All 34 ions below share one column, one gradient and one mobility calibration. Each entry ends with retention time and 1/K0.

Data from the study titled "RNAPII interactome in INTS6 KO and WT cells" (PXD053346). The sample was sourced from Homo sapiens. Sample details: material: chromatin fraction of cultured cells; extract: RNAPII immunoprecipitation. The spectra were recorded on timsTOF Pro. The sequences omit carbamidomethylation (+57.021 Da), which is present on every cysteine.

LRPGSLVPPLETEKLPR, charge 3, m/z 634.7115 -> 1/K0 0.920, RT 25.1 min
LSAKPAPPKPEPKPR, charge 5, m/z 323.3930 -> 1/K0 0.667, RT 7.3 min
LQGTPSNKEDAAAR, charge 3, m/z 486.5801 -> 1/K0 0.742, RT 6.7 min
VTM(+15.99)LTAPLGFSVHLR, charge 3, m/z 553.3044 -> 1/K0 0.870, RT 31.6 min
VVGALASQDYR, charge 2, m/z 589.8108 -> 1/K0 0.897, RT 16.2 min
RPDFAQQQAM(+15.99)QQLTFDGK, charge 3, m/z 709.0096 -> 1/K0 0.865, RT 20.3 min
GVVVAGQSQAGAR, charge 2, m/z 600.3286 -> 1/K0 0.870, RT 10.2 min
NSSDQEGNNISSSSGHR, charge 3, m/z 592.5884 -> 1/K0 0.811, RT 5.7 min
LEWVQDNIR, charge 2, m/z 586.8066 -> 1/K0 0.891, RT 24.6 min
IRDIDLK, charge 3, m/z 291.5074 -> 1/K0 0.654, RT 12.8 min
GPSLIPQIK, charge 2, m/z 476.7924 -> 1/K0 0.797, RT 26.3 min
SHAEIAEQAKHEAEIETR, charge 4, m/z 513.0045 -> 1/K0 0.823, RT 13.3 min
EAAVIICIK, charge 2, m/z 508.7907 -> 1/K0 0.819, RT 25.2 min
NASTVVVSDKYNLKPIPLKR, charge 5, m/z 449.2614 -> 1/K0 0.779, RT 20.1 min
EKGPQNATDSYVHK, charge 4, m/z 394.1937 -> 1/K0 0.722, RT 8.2 min
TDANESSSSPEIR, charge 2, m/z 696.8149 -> 1/K0 0.918, RT 9.5 min
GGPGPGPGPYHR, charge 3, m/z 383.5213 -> 1/K0 0.661, RT 8.7 min
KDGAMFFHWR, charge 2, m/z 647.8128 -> 1/K0 0.921, RT 23.9 min
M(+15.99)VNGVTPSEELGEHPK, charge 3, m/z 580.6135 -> 1/K0 0.843, RT 14.6 min
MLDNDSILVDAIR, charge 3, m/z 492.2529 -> 1/K0 0.780, RT 34.2 min
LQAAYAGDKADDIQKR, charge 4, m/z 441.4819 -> 1/K0 0.765, RT 11.1 min
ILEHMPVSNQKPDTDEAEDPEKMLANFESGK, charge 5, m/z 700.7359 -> 1/K0 0.967, RT 29.9 min
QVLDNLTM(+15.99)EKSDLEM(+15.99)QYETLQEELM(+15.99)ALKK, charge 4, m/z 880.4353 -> 1/K0 1.042, RT 41.8 min
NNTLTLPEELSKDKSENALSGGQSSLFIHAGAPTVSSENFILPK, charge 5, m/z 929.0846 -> 1/K0 1.131, RT 34.9 min
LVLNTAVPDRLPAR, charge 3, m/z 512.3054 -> 1/K0 0.805, RT 24.2 min
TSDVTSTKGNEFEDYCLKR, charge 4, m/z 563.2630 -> 1/K0 0.847, RT 17.3 min
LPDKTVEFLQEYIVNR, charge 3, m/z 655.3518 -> 1/K0 0.829, RT 36.6 min
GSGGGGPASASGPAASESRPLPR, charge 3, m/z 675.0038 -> 1/K0 0.924, RT 12.3 min
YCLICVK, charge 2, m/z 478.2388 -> 1/K0 0.808, RT 22.7 min
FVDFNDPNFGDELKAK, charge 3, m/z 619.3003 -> 1/K0 0.829, RT 29.0 min
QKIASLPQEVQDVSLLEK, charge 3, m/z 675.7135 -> 1/K0 0.856, RT 30.2 min
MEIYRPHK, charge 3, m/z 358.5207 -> 1/K0 0.697, RT 10.0 min
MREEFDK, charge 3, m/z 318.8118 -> 1/K0 0.650, RT 8.3 min
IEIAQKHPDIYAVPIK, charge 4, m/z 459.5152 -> 1/K0 0.828, RT 22.2 min